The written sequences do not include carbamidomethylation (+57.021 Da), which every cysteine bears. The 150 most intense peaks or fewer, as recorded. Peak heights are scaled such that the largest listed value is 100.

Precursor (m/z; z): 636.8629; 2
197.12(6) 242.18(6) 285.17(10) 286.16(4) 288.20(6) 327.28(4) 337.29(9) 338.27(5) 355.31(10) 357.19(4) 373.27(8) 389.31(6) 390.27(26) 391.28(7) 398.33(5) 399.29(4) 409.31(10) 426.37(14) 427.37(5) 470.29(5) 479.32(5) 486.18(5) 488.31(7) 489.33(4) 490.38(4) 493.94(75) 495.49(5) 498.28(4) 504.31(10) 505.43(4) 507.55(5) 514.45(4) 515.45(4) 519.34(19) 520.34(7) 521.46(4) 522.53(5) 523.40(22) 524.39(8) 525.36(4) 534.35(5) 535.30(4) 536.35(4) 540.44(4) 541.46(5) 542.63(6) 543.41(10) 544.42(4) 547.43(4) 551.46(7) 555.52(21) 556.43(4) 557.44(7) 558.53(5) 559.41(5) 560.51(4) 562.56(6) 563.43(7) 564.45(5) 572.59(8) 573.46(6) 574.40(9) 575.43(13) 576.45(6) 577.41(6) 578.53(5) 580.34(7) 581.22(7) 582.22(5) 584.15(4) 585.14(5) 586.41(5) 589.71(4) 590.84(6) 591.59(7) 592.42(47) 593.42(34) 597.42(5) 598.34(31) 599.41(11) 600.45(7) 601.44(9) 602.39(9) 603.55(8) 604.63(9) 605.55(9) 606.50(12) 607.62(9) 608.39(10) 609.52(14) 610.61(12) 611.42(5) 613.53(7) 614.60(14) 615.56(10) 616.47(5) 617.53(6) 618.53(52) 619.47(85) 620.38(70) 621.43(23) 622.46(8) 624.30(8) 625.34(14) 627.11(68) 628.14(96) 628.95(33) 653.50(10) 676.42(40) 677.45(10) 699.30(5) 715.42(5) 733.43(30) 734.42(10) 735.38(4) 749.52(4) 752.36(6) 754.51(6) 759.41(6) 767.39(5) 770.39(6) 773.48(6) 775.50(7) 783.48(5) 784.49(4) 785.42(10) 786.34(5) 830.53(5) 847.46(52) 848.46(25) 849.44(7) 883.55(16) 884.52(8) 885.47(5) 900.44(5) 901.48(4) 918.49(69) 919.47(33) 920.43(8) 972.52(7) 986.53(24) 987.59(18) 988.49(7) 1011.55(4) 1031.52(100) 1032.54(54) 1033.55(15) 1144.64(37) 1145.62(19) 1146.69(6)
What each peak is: 390.27 [y4], 519.34 [y5], 620.38 [y6], 733.43 [y7], 847.46 [y8], 918.49 [y9], 1031.52 [y10], 1144.64 [y11], 242.18 [b2], 355.31 [b3], 426.37 [b4], 540.44 [b5], 653.50 [b6], 754.51 [b7], 883.55 [b8], 1011.55 [b10], 373.27 [y4-NH3], 715.42 [y7-H2O], 900.44 [y9-H2O], 337.29 [b3-H2O], 409.31 [b4-NH3], 523.40 [b5-NH3], 327.28 [a3], 398.33 [a4], 628.14 [precursor-H2O²⁺], 391.28 [y4 isotope], 427.37 [b4 isotope], 520.34 [y5 isotope], 524.39 [b5-NH3 isotope], 621.43 [y6 isotope], 734.42 [y7 isotope], 848.46 [y8 isotope], 884.52 [b8 isotope], 919.47 [y9 isotope], 1032.54 [y10 isotope], 1145.62 [y11 isotope]
What it could be:
1) KIIANLTEGASR: 99%
PTMs: none
Calculated monoisotopic mass: 1271.7197 Da
Error: -6.7 ppm
Intensity explained: 41%
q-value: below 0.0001
Neutral mass: 1271.711 Da

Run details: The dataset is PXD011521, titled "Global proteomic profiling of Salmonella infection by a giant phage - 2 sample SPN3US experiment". Digest: trypsin. Mass spectrometer: LTQ Orbitrap Velos. Fragment masses are of low resolution, good to about 0.5 m/z.